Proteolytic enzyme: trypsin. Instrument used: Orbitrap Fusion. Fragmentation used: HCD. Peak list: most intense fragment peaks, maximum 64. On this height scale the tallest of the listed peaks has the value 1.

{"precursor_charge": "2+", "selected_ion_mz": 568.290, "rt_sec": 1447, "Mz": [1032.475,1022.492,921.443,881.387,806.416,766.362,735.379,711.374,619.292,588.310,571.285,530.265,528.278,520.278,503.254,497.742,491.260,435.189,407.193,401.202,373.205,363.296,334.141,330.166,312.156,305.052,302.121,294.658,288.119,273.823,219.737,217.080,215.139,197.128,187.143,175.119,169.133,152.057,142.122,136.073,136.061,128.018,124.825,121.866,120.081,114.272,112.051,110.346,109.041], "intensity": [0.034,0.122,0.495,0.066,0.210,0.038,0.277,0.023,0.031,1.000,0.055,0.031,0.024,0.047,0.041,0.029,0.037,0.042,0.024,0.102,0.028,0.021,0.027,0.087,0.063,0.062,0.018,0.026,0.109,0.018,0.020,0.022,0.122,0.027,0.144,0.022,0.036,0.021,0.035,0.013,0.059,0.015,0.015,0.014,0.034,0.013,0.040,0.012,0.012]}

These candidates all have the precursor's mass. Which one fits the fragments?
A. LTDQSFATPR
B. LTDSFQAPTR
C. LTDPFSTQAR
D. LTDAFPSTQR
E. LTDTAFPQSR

Best fit: D
The matched b and y ions number 6 for A, 6 for B, 6 for C, 11 for D and 6 for E.

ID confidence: 0.99
Labelled peaks:
y(5)	588.310
y(8)	921.443
y(6)	735.379
y(7)	806.416
a(2)	187.143
y(9)	1022.492
b(2)	215.139
int TDA	288.119
b(4)	401.202
b(3)	330.166
b(3)-H2O	312.156
y(5)-NH3	571.285
int TDAF	435.189
y(4)	491.260
immonium F	120.081
b(5)-H2O	530.265
b(2)-H2O	197.128
int DAF	334.141
y(5)^2	294.658
int TD	217.080
y(1)	175.119